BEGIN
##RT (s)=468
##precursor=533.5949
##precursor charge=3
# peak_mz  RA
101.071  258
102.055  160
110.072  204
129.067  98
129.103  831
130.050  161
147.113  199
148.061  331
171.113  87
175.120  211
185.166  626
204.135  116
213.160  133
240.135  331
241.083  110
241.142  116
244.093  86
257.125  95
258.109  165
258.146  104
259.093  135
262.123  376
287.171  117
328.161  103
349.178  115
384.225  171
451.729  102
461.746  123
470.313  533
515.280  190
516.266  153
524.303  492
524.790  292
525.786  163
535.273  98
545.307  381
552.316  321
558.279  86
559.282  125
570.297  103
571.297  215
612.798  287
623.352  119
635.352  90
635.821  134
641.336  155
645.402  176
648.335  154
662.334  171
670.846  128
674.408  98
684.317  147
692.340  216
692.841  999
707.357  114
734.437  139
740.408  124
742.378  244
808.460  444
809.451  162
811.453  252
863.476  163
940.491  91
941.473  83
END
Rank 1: KASPPAAGEDKGDVQE (0.99)
PTMs: none; Molecular formula: C66H107N19O27; Mass error: +2.8 ppm; Matched intensity: 19%; Backbone bonds with an ion: 8 of 15; Protein: Flagellar assembly factor FliW (fliW, Q72EP7); Position in protein: 158-173
What each peak is: 101.071 (imm(Q)) | 102.055 (imm(E)) | 130.050 (y1-H2O) | 148.061 (y1) | 241.142 (b5(2+)) | 258.109 (y2-H2O) | 259.093 (y2-NH3) | 287.171 (b3) | 384.225 (b4) | 552.316 (b6) | 612.798 (b13(2+)) | 623.352 (b7) | 662.334 (b14(2+))

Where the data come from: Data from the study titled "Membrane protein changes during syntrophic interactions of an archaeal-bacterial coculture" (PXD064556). The study covers Nitratidesulfovibrio vulgaris str. Hildenborough and Methanococcus maripaludis S2. Sample details: material: whole cells; medium: CCMA medium, anaerobic, 37 °C; time: stationary phase. enzyme=trypsin. Acquisition: HCD on Orbitrap Exploris 480.